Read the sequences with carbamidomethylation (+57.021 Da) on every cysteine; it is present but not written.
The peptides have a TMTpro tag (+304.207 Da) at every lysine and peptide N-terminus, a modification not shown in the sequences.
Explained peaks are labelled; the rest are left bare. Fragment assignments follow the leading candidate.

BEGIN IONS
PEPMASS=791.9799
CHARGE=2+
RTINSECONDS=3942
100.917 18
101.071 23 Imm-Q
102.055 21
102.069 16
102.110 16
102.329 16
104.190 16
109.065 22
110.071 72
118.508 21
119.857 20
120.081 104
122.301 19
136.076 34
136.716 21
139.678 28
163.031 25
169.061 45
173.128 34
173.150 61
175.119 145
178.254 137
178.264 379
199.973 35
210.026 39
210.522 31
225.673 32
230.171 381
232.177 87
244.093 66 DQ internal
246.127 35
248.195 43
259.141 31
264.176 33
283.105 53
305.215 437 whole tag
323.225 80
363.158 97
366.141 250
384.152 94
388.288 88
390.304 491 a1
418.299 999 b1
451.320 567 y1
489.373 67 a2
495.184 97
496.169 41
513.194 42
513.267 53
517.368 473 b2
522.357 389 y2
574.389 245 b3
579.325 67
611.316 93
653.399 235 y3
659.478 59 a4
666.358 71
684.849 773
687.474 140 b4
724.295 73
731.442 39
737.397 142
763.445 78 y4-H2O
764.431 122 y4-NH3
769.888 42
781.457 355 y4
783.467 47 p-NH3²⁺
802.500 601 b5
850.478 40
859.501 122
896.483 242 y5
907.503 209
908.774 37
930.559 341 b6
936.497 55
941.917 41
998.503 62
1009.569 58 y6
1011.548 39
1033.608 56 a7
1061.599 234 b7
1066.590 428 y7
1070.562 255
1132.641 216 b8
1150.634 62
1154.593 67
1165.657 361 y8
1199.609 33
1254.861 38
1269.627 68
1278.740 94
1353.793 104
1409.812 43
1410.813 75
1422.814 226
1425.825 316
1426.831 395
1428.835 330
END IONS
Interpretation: IVGLDQMAK
Confidence in the match: 99%
Modified residues: only the fixed ones
Monoisotopic mass: 1581.9409 Da
Precursor error: +2.7 ppm
Precursor neutral mass: 1581.945 Da

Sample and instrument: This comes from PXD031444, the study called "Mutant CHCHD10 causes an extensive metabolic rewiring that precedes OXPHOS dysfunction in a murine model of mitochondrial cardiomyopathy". The analysed material came from Mus musculus. Sample details: material: heart. The proteins were cleaved with trypsin. Which instrument and fragmentation? Orbitrap Fusion Lumos and HCD.